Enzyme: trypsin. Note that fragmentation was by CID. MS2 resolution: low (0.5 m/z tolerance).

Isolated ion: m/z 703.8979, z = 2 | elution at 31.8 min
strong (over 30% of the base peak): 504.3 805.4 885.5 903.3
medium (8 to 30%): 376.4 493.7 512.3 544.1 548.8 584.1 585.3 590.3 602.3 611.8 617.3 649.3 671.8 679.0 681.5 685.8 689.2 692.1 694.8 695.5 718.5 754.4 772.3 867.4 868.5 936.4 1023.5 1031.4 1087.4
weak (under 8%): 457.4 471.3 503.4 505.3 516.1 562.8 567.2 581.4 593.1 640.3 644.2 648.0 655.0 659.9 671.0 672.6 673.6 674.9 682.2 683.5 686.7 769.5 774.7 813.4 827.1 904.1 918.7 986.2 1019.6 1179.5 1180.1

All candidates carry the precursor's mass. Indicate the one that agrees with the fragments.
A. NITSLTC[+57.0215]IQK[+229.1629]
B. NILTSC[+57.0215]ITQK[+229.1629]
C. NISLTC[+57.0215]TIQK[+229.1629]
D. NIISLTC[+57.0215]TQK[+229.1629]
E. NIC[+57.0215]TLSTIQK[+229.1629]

Answer: E
Matches among the b and y ions: 7 for A, 8 for B, 9 for C, 6 for D and 13 for E.

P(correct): 0.99
Ion assignments:
376.4 → y_1
471.3 → b_4-H2O
504.3 → y_2
505.3 → y_2 M+1
584.1 → b_5-H2O
590.3 → y_8(2+)
602.3 → b_5
617.3 → y_3
689.2 → b_6
694.8 → prec-H2O(2+)
718.5 → y_4
772.3 → b_7-H2O
805.4 → y_5
885.5 → b_8-H2O
903.3 → b_8
918.7 → y_6
1019.6 → y_7
1031.4 → b_9
1179.5 → y_8